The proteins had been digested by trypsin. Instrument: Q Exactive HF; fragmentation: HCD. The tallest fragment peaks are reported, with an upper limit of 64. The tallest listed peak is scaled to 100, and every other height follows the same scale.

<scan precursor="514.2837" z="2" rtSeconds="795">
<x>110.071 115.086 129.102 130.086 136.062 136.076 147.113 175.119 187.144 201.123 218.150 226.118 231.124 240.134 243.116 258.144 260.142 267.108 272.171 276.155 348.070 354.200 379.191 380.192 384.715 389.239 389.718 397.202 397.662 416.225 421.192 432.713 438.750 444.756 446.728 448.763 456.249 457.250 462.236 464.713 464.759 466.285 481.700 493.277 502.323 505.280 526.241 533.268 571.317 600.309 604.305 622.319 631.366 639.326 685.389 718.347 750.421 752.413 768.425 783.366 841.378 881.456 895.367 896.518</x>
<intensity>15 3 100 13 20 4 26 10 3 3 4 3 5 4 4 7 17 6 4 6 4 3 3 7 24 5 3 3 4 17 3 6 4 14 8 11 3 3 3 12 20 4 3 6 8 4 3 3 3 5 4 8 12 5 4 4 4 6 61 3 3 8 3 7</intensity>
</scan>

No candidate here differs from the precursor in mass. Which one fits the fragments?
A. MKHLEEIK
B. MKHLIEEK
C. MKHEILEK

The answer is C.

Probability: 99%
Ions assigned:
| m/z | ion |
|---|---|
| 147.113 | y1 |
| 276.155 | y2 |
| 389.239 | y3 |
| 502.323 | y4 |
| 631.366 | y5 |
| 768.425 | y6 |
| 384.715 | y6++ |
| 896.518 | y7 |
| 448.763 | y7++ |
| 260.142 | b2 |
| 397.202 | b3 |
| 526.241 | b4 |
| 639.326 | b5 |
| 752.413 | b6 |
| 881.456 | b7 |
| 129.102 | y1-H2O |
| 130.086 | y1-NH3 |
| 258.144 | y2-H2O |
| 750.421 | y6-H2O |
| 243.116 | b2-NH3 |
| 379.191 | b3-H2O |
| 432.713 | b7-NH3++ |
| 505.280 | precursor-H2O++ |
| 267.108 | internal-HE |
| 380.192 | internal-HEI |
| 493.277 | internal-HEIL |
| 110.071 | imm(H) |